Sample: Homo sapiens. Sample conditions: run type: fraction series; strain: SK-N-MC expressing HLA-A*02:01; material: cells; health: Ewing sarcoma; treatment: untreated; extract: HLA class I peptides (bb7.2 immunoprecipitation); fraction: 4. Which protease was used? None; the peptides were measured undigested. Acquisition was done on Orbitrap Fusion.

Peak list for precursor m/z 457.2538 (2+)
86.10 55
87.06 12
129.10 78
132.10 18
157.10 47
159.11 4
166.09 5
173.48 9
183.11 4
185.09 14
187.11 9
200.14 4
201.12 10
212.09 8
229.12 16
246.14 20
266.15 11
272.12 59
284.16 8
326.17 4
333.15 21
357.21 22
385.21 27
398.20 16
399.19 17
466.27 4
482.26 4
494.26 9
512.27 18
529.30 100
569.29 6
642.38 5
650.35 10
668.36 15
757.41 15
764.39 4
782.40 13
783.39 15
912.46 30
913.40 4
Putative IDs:
#1 GVDLPSVNL, 99%
Modified residues: none | Formula: C40H68N10O14 | Precursor error: +1.5 ppm | Explained intensity: 81% | Cleavages seen: 7 of 8 | From protein: Neuroblast differentiation-associated protein AHNAK (AHNAK, Q09666) | Organism: Homo sapiens | Observed mass: 912.493 Da | Order taken from the database: G1-V2
Identified fragments: 529.30 -> y5 | 129.10 -> a2 | 272.12 -> b3 | 86.10 -> imm L/I | 157.10 -> b2 | 385.21 -> b4 | 357.21 -> a4 | 246.14 -> y2 | 512.27 -> y5-NH3 | 132.10 -> y1 | 229.12 -> y2-NH3 | 398.20 -> internal PSVN | 757.41 -> y7 | 668.36 -> b7 | 185.09 -> internal PS | 782.40 -> b8 | 87.06 -> imm N | 266.15 -> internal PSV-H2O | 650.35 -> b7-H2O | 187.11 -> internal SV | 284.16 -> internal PSV | 569.29 -> b6 | 642.38 -> y6 | 159.11 -> internal SV-CO | 482.26 -> b5 | 764.39 -> b8-H2O | 326.17 -> internal DLP